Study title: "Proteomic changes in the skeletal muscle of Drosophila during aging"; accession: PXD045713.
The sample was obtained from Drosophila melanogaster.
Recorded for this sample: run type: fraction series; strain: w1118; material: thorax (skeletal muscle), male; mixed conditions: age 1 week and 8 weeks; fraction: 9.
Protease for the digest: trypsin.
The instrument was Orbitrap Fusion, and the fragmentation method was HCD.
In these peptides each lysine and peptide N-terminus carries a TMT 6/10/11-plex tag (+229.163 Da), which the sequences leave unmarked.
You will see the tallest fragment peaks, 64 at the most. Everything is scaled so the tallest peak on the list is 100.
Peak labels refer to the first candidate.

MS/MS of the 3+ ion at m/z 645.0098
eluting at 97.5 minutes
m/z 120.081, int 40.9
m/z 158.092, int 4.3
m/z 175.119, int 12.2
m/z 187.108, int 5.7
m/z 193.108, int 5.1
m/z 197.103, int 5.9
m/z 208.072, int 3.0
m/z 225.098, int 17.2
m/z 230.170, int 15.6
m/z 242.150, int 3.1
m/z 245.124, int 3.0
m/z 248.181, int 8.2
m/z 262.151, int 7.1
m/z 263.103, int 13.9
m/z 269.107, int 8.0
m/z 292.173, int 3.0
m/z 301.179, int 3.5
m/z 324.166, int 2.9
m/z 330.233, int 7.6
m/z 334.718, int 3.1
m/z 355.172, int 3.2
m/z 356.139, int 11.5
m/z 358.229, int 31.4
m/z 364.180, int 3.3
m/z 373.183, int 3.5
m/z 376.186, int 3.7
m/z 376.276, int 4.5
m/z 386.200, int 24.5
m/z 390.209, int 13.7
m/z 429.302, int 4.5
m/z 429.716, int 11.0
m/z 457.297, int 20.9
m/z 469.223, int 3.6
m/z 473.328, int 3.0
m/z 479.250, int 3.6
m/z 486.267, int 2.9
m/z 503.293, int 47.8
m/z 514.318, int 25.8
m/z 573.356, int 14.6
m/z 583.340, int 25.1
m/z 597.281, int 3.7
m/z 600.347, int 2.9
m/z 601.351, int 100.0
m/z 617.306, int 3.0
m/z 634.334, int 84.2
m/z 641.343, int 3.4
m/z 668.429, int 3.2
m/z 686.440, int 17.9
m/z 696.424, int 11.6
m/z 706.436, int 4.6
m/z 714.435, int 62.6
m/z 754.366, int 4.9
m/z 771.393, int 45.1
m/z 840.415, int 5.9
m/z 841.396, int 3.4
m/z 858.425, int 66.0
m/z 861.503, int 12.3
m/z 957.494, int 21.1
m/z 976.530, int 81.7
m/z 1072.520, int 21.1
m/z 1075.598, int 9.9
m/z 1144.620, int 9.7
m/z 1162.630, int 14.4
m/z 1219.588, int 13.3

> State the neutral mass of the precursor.
The calculation (m/z − 1.00728) × 3 returns 1932.008 Da.

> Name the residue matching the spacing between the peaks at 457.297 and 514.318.
The difference is 57.021, which corresponds to glycine (G), residue mass 57.021.

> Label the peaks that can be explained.
y1 +R = 175.119; y2 +S = 262.151; y3 +Q = 390.209; y4 +L = 503.293; y5 +M = 634.334; y6 +H = 771.393; y6++ = 386.200; y7 +S = 858.425; y7++ = 429.716; y8 +V = 957.494; y8++ = 479.250; y9 +D = 1072.520; y10 +F = 1219.588; b1 +Q = 358.229; b2 +V = 457.297; b3 +G = 514.318; b4 +S = 601.351; b5 +I = 714.435; b6 +F = 861.503; b7 +D = 976.530; b8 +V = 1075.598; b9 +S = 1162.630; y1-NH3 = 158.092; y2-NH3 = 245.124; y3-NH3 = 373.183; y4-NH3 = 486.267; y5-NH3 = 617.306; y6-NH3 = 754.366; y7-H2O = 840.415; y7-NH3 = 841.396; b4-H2O = 583.340; b5-H2O = 696.424; b9-H2O = 1144.620; b10-H2O++ = 641.343; a1 = 330.233; a2 = 429.302; a4 = 573.356; a5 = 686.440; int. VS = 187.108; int. SH-CO = 197.103; int. SH = 225.098; int. LQ = 242.150; int. FD = 263.103; int. HM = 269.107; int. VSH = 324.166; int. SHM = 356.139; int. IFD = 376.186; int. SHML = 469.223; imm F = 120.081; cleaved tag = 230.170

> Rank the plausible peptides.
- QVGSIFDVSHMLQSR [confident]

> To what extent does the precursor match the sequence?
From the calculated m/z, 645.0103, an error of -0.7 ppm follows.

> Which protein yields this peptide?
Aminomethyltransferase (Gcst, Q5BII9), residues 71 to 85.